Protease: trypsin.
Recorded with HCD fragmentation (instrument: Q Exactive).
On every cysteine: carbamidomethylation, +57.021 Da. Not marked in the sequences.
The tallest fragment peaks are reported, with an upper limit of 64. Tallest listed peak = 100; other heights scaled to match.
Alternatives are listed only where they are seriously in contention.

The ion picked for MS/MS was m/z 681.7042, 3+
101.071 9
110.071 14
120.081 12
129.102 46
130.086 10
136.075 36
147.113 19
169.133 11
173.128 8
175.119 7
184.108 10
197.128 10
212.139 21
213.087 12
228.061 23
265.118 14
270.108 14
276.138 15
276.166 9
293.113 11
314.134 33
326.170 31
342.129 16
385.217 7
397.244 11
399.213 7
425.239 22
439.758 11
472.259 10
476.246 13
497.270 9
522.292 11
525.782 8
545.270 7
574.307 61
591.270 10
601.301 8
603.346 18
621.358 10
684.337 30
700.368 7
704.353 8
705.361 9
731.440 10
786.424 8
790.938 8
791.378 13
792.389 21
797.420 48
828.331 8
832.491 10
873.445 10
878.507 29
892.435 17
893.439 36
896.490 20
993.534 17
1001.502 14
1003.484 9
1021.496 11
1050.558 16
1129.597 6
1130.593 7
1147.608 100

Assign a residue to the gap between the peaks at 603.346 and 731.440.
Peak-to-peak difference 128.094; matches lysine (K), residue mass 128.095.

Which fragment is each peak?
y1 +K (147.11), y5 (603.35), y6 +K (731.44), y7 +F (878.51), y7++ (439.76), y10 +PGN[Deamidated] (1147.61), y10++ (574.31), y14++ (786.42), b2 +M[Oxidation]K (276.14), b4 +PV (472.26), b6 +PD (684.34), b7 +L (797.42), b7++ (399.21), b8 +V (896.49), b9 +P (993.53), b9++ (497.27), b10 +G (1050.56), b10++ (525.78), y1-H2O (129.10), y1-NH3 (130.09), y10-H2O (1129.60), b2-CH4SO (212.14), b8-CH4SO (832.49), int. PV-CO (169.13), int. PV (197.13), int. PD (213.09), int. PGN[Deamidated] (270.11), int. PDL (326.17), int. VPDL (425.24), int. PVPDL (522.29), int. PGN[Deamidated]FK (545.27), int. PVPDLV (621.36), Q immonium (101.07), F immonium (120.08), y10-H2O M+1 (1130.59)

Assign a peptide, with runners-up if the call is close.
M[Oxidation]KPVPDLVPGN[Deamidated]FKSQLQK (prob. 0.98)

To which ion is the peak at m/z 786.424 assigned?
m/z 786.424 is assigned as y14++, that is, the last 14 residues (PDLVPGNFKSQLQK), charge 2+.

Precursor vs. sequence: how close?
The theoretical value, m/z 681.7030, yields a relative error of +1.8 ppm.

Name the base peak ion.
What appears at m/z 1147.608 is y10, namely the last 10 residues (PGNFKSQLQK), charge 1+.